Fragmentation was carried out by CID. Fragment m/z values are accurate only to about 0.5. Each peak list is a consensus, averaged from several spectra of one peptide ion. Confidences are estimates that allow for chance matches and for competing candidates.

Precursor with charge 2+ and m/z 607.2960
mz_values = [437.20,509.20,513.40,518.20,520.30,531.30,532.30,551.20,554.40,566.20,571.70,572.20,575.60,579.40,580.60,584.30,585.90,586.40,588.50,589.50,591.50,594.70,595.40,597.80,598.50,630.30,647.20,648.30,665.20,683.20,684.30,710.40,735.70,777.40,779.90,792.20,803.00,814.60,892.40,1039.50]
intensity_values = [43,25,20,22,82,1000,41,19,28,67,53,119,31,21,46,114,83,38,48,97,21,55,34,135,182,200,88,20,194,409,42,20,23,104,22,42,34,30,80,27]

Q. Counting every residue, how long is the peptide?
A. 11 residues long.

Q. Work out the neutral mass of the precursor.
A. First m/z − 1.00728, then × 2: 1212.577 Da.

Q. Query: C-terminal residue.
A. R (arginine).

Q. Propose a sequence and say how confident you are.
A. SSFDFVPGTTR [very high, 99%]

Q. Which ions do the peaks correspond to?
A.
y5	531.30
b6	683.20
y6	630.30
b6-H2O	665.20
precursor-H2O²⁺	598.50
b5	584.30
y7	777.40
y9²⁺	520.30
y8	892.40
b5-H2O	566.20
b4	437.20
b6 13C	684.30
y5 13C	532.30

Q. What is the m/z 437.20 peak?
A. The peak at m/z 437.20 comes from b4, that is, the first 4 residues (SSFD), charge 1+.

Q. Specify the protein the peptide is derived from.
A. Uncharacterized WD repeat-containing protein C3D6.12 (SPBC3D6.12, P87177), residues 508 to 518.

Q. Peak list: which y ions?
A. y5, y6, y7, y8 and y9.

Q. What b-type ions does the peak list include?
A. b4, b5 and b6.